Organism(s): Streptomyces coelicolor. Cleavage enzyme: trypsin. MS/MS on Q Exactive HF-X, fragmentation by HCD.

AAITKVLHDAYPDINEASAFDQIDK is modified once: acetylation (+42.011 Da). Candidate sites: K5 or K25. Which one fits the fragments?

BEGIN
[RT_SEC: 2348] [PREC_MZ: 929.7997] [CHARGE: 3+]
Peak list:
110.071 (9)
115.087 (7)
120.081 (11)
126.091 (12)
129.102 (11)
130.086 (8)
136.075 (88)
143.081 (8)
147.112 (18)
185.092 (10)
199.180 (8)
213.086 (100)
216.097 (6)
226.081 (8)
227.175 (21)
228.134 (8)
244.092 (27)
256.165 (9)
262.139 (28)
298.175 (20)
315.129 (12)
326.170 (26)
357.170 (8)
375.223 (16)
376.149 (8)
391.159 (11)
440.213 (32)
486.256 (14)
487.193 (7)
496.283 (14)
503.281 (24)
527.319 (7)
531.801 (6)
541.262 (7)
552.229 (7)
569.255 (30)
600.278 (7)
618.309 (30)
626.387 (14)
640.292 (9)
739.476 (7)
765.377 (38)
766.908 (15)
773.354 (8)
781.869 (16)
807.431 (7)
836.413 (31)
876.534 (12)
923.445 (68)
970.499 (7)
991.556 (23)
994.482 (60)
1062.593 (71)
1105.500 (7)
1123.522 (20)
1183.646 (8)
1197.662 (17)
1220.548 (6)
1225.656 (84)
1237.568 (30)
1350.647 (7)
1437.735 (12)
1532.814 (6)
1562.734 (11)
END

K5 carries the modification: AAITK(ac)VLHDAYPDINEASAFDQIDK. The site that agrees with y8 at 923.445, b10 at 1062.593 and b11 at 1225.656 is K5 and not K25.

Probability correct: 0.99
Peak identities: H immonium (110.071) | a2 (115.087) | F immonium (120.081) | K(ac)-NH3 immonium (126.091) | y1-H2O (129.102) | y1-NH3 (130.086) | Y immonium (136.075) | b2 (143.081) | y1 (147.112) | int PD-CO (185.092) | int PD (213.086) | int NE-CO (216.097) | int NE-H2O (226.081) | int IN (228.134) | int NE (244.092) | b3 (256.165) | y2 (262.139) | int NEA (315.129) | int PDI (326.170) | y3 (375.223) | int YPD (376.149) | int FDQ (391.159) | int PDIN (440.213) | y4-NH3 (486.256) | int HDAY (487.193) | b9 2+ (496.283) | y4 (503.281) | b5 (527.319) | b10 2+ (531.801) | int PDINE (569.255) | y5 (618.309) | b6 (626.387) | int PDINEA (640.292) | b7 (739.476) | y6 (765.377) | b14-H2O 2+ (766.908) | y14-NH3 2+ (773.354) | y14 2+ (781.869) | y7 (836.413) | b8 (876.534) | y8 (923.445) | b9 (991.556) | y9 (994.482) | b10 (1062.593) | y10 (1123.522) | a11 (1197.662) | y11-NH3 (1220.548) | b11 (1225.656) | y11 (1237.568) | y12 (1350.647) | b13 (1437.735) | b14-H2O (1532.814) | y14 (1562.734)